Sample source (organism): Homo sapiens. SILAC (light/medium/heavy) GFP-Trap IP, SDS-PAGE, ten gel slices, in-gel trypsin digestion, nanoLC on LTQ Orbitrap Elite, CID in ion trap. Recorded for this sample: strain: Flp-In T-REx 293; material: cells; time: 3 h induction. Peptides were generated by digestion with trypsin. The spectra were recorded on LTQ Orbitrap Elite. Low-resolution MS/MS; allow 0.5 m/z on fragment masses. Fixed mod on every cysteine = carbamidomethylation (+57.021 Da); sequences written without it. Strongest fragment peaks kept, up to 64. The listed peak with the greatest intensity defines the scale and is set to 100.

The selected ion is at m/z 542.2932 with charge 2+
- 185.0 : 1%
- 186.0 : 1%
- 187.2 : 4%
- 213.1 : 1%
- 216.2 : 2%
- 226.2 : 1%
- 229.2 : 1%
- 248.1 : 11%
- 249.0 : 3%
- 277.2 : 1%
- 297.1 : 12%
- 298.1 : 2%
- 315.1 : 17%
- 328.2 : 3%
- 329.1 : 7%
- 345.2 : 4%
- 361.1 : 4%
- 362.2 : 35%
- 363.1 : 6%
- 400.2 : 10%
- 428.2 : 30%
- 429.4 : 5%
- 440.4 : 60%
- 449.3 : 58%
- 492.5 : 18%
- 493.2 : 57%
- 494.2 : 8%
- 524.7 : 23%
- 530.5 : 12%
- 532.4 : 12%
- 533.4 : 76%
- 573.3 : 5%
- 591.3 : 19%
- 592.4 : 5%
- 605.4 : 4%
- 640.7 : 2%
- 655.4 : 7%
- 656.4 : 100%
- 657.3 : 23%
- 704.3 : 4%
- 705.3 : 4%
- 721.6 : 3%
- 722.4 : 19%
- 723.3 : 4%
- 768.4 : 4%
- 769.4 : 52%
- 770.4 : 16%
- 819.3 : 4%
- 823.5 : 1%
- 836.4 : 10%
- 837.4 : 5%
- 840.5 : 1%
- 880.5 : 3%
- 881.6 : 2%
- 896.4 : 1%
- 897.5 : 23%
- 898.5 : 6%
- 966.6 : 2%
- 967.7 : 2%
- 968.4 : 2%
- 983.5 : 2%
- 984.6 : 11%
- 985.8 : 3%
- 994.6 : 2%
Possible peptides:
1) VSQLYMNPK[+4.0251]: very strong, 99%
Mods: a SILAC label on K9 | Calculated mass: 1082.5732 Da | Error: -1.3 ppm | Matched intensity: 77% | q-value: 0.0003 | Neutral mass: 1082.572 Da | Order not shown by the fragments: P8-K9
Identified fragments:
| m/z | ion |
|---|---|
| 187.2 | b2 |
| 248.1 | y2 |
| 297.1 | b3-H2O |
| 315.1 | b3 |
| 345.2 | y3-NH3 |
| 362.2 | y3 |
| 363.1 | y3 13C |
| 400.2 | a4 |
| 428.2 | b4 |
| 429.4 | b4 13C |
| 449.3 | y7++ |
| 493.2 | y4 |
| 494.2 | y4 13C |
| 533.4 | precursor-H2O++ |
| 573.3 | b5-H2O |
| 591.3 | b5 |
| 592.4 | b5 13C |
| 656.4 | y5 |
| 657.3 | y5 13C |
| 704.3 | b6-H2O |
| 722.4 | b6 |
| 723.3 | b6 13C |
| 769.4 | y6 |
| 770.4 | y6 13C |
| 819.3 | b7-NH3 |
| 836.4 | b7 |
| 837.4 | b7 13C |
| 880.5 | y7-NH3 |
| 897.5 | y7 |
| 898.5 | y7 13C |
| 984.6 | y8 |